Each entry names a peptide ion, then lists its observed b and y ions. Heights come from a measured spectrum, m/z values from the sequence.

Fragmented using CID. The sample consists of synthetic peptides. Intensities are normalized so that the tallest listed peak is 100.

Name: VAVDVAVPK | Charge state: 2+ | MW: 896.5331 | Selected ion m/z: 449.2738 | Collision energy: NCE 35
MZ | Rel. Int. | Ion
----- | ----- | -----
147.113 | 1 | y1
171.113 | 33 | b2
244.166 | 34 | y2
257.173 | 1 | y5++
270.181 | 7 | b3
343.234 | 13 | y3
364.221 | 17 | y7++
385.208 | 6 | b4
399.740 | 1 | y8++
414.271 | 7 | y4
484.277 | 4 | b5
513.340 | 6 | y5
555.314 | 17 | b6
628.366 | 31 | y6
654.382 | 26 | b7
727.435 | 100 | y7
751.435 | 1 | b8
798.472 | 9 | y8

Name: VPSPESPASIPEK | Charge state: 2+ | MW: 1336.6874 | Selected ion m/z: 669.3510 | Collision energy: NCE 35
MZ | Rel. Int. | Ion
----- | ----- | -----
197.128 | 4 | b2
276.155 | 2 | y2
284.160 | 11 | b3
371.211 | 2 | y7++
373.208 | 72 | y3
381.213 | 1 | b4
414.727 | 1 | y8++
479.248 | 1 | y9++
486.292 | 7 | y4
510.256 | 5 | b5
527.774 | 80 | y10++
571.290 | 40 | y11++
573.324 | 5 | y5
597.288 | 5 | b6
619.817 | 100 | y12++
644.361 | 2 | y6
694.341 | 1 | b7
741.414 | 36 | y7
765.378 | 3 | b8
828.446 | 47 | y8
852.410 | 3 | b9
957.489 | 10 | y9
965.494 | 53 | b10
1054.542 | 79 | y10
1062.547 | 1 | b11
1141.573 | 50 | y11
1191.589 | 5 | b12
1238.626 | 3 | y12

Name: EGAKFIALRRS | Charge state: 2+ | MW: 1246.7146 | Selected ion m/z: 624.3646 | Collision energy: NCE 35
MZ | Rel. Int. | Ion
----- | ----- | -----
187.071 | 1 | b2
258.108 | 2 | b3
262.151 | 4 | y2
267.140 | 1 | b5++
358.232 | 1 | y6++
359.200 | 1 | b7++
386.203 | 2 | b4
415.742 | 1 | b8++
418.252 | 1 | y3
431.767 | 2 | y7++
493.793 | 2 | b9++
495.814 | 5 | y8++
531.333 | 6 | y9++
531.336 | 6 | y4
533.272 | 7 | b5
559.843 | 100 | y10++
571.843 | 59 | b10++
602.373 | 4 | y5
646.356 | 3 | b6
715.457 | 7 | y6
717.393 | 2 | b7
830.477 | 2 | b8
862.526 | 3 | y7
986.578 | 9 | b9
990.621 | 1 | y8
1061.658 | 1 | y9

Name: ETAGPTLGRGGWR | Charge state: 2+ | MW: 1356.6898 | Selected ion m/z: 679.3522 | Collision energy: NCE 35
MZ | Rel. Int. | Ion
----- | ----- | -----
231.098 | 1 | b2
302.135 | 1 | b3
344.686 | 1 | y6++
359.156 | 1 | b4
361.198 | 1 | y2
401.228 | 1 | y7++
418.220 | 1 | y3
442.235 | 1 | b9++
456.209 | 1 | b5
470.746 | 1 | b10++
475.241 | 6 | y4
499.257 | 1 | b11++
500.278 | 2 | y9++
528.789 | 5 | y10++
557.257 | 1 | b6
564.307 | 4 | y11++
592.296 | 1 | b12++
614.831 | 41 | y12++
631.342 | 2 | y5
670.341 | 100 | b7
688.364 | 1 | y6
727.362 | 1 | b8
801.448 | 1 | y7
883.463 | 2 | b9
902.495 | 1 | y8
940.485 | 1 | b10
997.506 | 1 | b11
999.548 | 1 | y9
1056.570 | 1 | y10
1127.607 | 1 | y11
1183.585 | 4 | b12
1228.655 | 1 | y12

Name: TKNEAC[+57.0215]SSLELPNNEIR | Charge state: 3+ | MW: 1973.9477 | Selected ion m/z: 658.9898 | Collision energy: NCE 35
MZ | Rel. Int. | Ion
----- | ----- | -----
209.126 | 1 | y3++
230.150 | 1 | b2
266.148 | 1 | y4++
288.203 | 9 | y2
323.169 | 1 | y5++
344.193 | 1 | b3
371.696 | 30 | y6++
396.171 | 1 | b7++
417.246 | 3 | y3
428.238 | 14 | y7++
439.687 | 1 | b8++
473.235 | 6 | b4
492.759 | 2 | y8++
496.229 | 4 | b9++
531.289 | 4 | y4
544.273 | 7 | b5
549.301 | 3 | y9++
560.751 | 14 | b10++
592.817 | 5 | y10++
617.293 | 67 | b11++
636.333 | 4 | y11++
645.331 | 7 | y5
665.819 | 1 | b12++
704.303 | 3 | b6
716.348 | 1 | y12++
742.384 | 100 | y6
751.867 | 1 | y13++
791.335 | 2 | b7
844.383 | 4 | b15++
855.468 | 17 | y7
873.410 | 2 | y15++
878.367 | 2 | b8
937.457 | 1 | y16++
984.511 | 7 | y8
991.451 | 5 | b9
1120.494 | 5 | b10
1233.578 | 11 | b11

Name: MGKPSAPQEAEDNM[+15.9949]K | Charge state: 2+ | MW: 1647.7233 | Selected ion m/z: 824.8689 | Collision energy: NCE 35
MZ | Rel. Int. | Ion
----- | ----- | -----
294.148 | 1 | y2
317.164 | 11 | b3
335.173 | 1 | b7++
399.202 | 1 | b8++
408.191 | 15 | y3
414.217 | 4 | b4
463.724 | 1 | b9++
499.242 | 1 | b10++
501.249 | 4 | b5
523.218 | 10 | y4
539.229 | 2 | y9++
572.286 | 52 | b6
574.748 | 1 | y10++
618.264 | 1 | y11++
621.277 | 2 | b12++
652.261 | 9 | y5
666.790 | 30 | y12++
669.339 | 3 | b7
678.298 | 2 | b13++
723.298 | 11 | y6
730.838 | 33 | y13++
759.349 | 8 | y14++
797.397 | 5 | b8
852.340 | 4 | y7
926.440 | 17 | b9
980.399 | 3 | y8
997.477 | 12 | b10
1077.452 | 75 | y9
1126.520 | 17 | b11
1148.489 | 11 | y10
1235.521 | 6 | y11
1241.547 | 34 | b12
1332.574 | 100 | y12
1355.590 | 5 | b13
1502.625 | 2 | b14
1517.690 | 1 | y14